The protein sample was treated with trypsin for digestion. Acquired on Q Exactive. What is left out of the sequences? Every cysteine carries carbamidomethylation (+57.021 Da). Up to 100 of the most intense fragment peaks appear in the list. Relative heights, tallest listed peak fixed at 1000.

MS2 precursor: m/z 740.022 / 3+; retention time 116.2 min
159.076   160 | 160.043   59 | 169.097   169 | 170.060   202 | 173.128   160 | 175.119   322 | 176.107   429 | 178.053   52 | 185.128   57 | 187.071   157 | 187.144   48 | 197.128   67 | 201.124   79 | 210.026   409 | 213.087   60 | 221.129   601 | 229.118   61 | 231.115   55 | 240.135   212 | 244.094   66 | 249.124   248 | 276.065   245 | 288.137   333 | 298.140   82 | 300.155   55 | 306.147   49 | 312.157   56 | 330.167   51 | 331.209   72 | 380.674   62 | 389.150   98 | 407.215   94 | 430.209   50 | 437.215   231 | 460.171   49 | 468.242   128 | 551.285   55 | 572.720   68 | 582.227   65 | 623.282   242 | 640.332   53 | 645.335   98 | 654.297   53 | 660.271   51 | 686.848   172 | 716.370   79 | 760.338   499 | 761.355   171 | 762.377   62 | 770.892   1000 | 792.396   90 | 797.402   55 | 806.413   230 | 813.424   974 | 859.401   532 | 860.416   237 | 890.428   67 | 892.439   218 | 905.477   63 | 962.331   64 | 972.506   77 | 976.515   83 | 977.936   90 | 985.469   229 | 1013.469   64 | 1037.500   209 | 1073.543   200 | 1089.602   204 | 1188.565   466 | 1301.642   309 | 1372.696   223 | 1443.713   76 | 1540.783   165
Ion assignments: 175.119 is y1 +R | 437.215 is y3 +FD | 623.282 is y5 +AD | 760.338 is y6 +H | 380.674 is y6 2+ | 859.401 is y7 +V | 430.209 is y7 2+ | 972.506 is y8 +I | 1073.543 is y9 +T | 1188.565 is y10 +D | 1301.642 is y11 +L | 1372.696 is y12 +A | 686.848 is y12 2+ | 1443.713 is y13 +A | 1540.783 is y14 +P | 770.892 is y14 2+ | 806.413 is y15 2+ +A | 892.439 is y17 2+ +GD | 985.469 is y19 2+ +GE | 249.124 is b2 +FT | 306.147 is b3 +G | 762.377 is y14-NH3 2+ | 797.402 is y15-H2O 2+ | 231.115 is b2-H2O | 288.137 is b3-H2O | 660.271 is b7-H2O | 1013.469 is b20-H2O 2+ | 221.129 is a2 | 159.076 is int TG | 169.097 is int AP | 185.128 is int AL | 187.071 is int GE | 201.124 is int LD-CO | 229.118 is int LD | 240.135 is int APA | 244.094 is int GEG | 300.155 is int ALD | 312.157 is int LDT-H2O | 330.167 is int LDT
Assignment: FTGEGDAPAALDTIVHADFDR
Match confidence: high
Runners-up: -
Modified residues: none | Molecular formula: C97H144N26O34 | Monoisotopic mass: 2217.0338 Da | Bond coverage: 16 of 20 | Observed mass: 2217.044 Da | Stretches of unproven order: F1-T2, G5-D6, A17-D18, F19-D20